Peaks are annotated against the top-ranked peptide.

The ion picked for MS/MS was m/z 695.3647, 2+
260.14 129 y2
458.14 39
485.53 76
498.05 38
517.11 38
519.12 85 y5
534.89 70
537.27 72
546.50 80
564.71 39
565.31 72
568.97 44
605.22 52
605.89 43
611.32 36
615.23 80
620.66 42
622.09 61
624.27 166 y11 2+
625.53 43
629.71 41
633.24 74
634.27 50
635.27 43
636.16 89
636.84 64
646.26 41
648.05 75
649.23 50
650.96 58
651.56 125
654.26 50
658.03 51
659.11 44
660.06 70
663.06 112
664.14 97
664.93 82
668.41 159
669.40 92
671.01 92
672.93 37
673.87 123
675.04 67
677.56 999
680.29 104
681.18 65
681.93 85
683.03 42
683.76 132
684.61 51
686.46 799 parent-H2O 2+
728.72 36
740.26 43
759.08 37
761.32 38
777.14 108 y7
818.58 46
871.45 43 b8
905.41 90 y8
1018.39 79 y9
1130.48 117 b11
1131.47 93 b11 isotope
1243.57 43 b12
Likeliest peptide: AATQLKEEGSDIK, secure
Monoisotopic mass: 1388.7147 Da
Error: +0.1 ppm
Bonds covered: 7 of 12
Species: Caenorhabditis elegans
Neutral mass: 1388.715 Da
Stretches of unproven order: T3-Q4, G9-D11

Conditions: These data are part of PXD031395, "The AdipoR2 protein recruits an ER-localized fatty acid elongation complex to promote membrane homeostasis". Species in the dataset: Caenorhabditis elegans and Homo sapiens. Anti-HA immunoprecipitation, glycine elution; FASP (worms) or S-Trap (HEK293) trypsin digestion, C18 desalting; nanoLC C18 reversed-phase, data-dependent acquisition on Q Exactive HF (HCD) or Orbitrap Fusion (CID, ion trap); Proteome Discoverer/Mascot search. Sample details: material: whole worms; genotype: HA::PAQR-2 (endogenous tag); extract: anti-HA immunoprecipitate; method: Orbitrap Fusion, CID ion trap. Proteolysis: trypsin. Ion dissociation was performed by CID. Expect fragment mass errors of up to 0.5 m/z.